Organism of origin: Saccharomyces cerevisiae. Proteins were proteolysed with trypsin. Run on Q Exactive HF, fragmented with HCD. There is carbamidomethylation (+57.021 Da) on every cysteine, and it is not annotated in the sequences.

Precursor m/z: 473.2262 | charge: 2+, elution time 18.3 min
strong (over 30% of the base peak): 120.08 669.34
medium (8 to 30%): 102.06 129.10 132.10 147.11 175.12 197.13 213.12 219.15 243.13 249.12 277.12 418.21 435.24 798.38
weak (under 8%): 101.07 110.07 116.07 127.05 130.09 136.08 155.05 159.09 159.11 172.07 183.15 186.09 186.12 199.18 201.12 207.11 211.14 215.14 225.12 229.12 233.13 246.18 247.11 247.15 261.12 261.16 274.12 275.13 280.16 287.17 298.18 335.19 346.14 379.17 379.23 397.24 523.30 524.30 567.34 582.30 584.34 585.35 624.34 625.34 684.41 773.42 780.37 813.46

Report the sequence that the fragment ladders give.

From precursor m/z 473.2262 and charge 2+, the neutral mass comes to 944.438 Da.

y ions: C-terminus first, starting mass water plus a proton (19.018):
y1 175.12: +156.10 = R
y3 435.24: +260.12 = a gap (could be L/I + M(+15.99), or P + Y, in either order)
y4 582.30: +147.06 = F
y5 669.34: +87.04 = S
y6 798.38: +129.04 = E
From the last y ion up to MH+: 147.07 = F

Partial sequence: FESF<gap 260.12>R.

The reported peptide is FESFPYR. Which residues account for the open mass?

260.12 = PY (calculated 260.116)
Calculated mass 944.439 Da; observed 944.438 Da.

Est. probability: 0.99
Fragment assignments: {"immonium E": 102.06, "immonium F": 120.08, "immonium Y": 136.08, "y1": 175.12, "internal-PY-CO": 233.13, "a2": 249.12, "internal-PY": 261.12, "b2": 277.12, "b3-H2O": 346.14, "y3-NH3": 418.21, "y3": 435.24, "y4": 582.30, "y5": 669.34, "y6-H2O": 780.37, "y6": 798.38}